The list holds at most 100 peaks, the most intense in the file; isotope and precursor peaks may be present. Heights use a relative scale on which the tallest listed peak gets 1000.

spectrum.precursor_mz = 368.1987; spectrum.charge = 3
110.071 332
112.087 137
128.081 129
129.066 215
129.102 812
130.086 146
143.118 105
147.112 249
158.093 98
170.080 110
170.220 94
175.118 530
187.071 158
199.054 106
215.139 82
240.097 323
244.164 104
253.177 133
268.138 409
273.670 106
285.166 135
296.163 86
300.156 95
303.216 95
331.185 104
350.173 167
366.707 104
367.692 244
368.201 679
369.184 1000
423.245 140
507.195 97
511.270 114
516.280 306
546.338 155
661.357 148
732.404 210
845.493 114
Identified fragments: {"175.118": "y1", "546.338": "y4", "273.670": "y4^2", "661.357": "y5", "331.185": "y5^2", "732.404": "y6", "845.493": "y7", "423.245": "y7^2", "516.280": "y9^2", "129.066": "b2", "158.093": "y1-NH3", "240.097": "b3-H2O", "368.201": "precursor^3", "300.156": "internal-GEL", "112.087": "imm. R-NH3"}
Leading candidate: AGELADKKDR
Confidence: 99%
Chemical formula: C45H79N15O17
Monoisotopic mass: 1101.5778 Da
Matched intensity: 40%
Cleavages seen: 7 of 9
Protein match: Probable ATP-dependent RNA helicase DDX23 (DDX23, Q9BUQ8)
Position in protein: 2-11
Protein's organism: Homo sapiens
Neutral mass: 1101.574 Da
Stretches of unproven order: K7-D9

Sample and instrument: Material from Homo sapiens was analysed. RIPA lysis, anti-FLAG M2 bead immunoprecipitation, FASP trypsin digestion; nanoLC (C18, 60 min gradient) on Orbitrap Exploris 480 with FAIMS (-40/-60 V), DDA HCD, label-free. The sample: strain: A549; material: cell lysate immunoprecipitate; genotype: FGFR3 overexpression; extract: anti-FLAG immunoprecipitation. Enzymatic digestion was performed using trypsin. Which instrument and fragmentation? Orbitrap Exploris 480 and HCD.